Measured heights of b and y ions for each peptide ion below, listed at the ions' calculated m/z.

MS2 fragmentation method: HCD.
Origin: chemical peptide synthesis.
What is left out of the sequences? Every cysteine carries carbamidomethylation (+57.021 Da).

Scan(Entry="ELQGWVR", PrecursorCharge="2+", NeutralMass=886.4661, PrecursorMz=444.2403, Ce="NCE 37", peakList=[
    (175.119,730,"y1"),
    (243.134,35,"b2"),
    (274.187,411,"y2"),
    (460.267,193,"y3"),
    (517.288,999,"y4"),
    (645.347,619,"y5")
])

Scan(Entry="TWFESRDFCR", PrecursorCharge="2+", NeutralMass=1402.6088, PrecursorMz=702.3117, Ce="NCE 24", peakList=[
    (175.119,287,"y1"),
    (288.134,428,"b2"),
    (420.693,519,"y6²⁺"),
    (482.218,999,"y3"),
    (807.378,62,"b6"),
    (922.405,831,"b7"),
    (1229.504,192,"b9")
])

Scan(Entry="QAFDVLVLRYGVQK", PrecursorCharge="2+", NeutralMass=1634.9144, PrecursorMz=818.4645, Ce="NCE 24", peakList=[
    (147.113,286,"y1"),
    (200.103,313,"b2"),
    (275.171,390,"y2"),
    (347.171,294,"b3"),
    (374.240,73,"y3"),
    (431.261,232,"y4"),
    (462.198,469,"b4"),
    (561.267,442,"b5"),
    (587.869,347,"y10²⁺"),
    (594.325,411,"y5"),
    (645.382,94,"y11²⁺"),
    (674.351,355,"b6"),
    (718.917,615,"y12²⁺"),
    (745.412,296,"b13²⁺"),
    (750.426,563,"y6"),
    (754.435,185,"y13²⁺"),
    (773.419,286,"b7"),
    (863.510,999,"y7"),
    (886.503,98,"b8"),
    (962.578,751,"y8"),
    (1042.604,252,"b9"),
    (1075.662,938,"y9"),
    (1174.731,480,"y10"),
    (1205.668,115,"b10"),
    (1289.758,285,"y11"),
    (1361.758,455,"b12"),
    (1436.826,274,"y12"),
    (1489.816,210,"b13")
])

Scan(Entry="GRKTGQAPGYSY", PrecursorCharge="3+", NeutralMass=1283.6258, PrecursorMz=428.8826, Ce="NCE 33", peakList=[
    (182.081,999,"y1"),
    (214.130,34,"b2"),
    (269.113,283,"y2"),
    (314.680,13,"b6²⁺"),
    (342.225,13,"b3"),
    (350.198,68,"b7²⁺"),
    (398.725,25,"b8²⁺"),
    (427.236,283,"b9²⁺"),
    (508.767,94,"b10²⁺"),
    (552.283,27,"b11²⁺"),
    (628.353,136,"b6"),
    (699.390,307,"b7"),
    (853.464,165,"b9")
])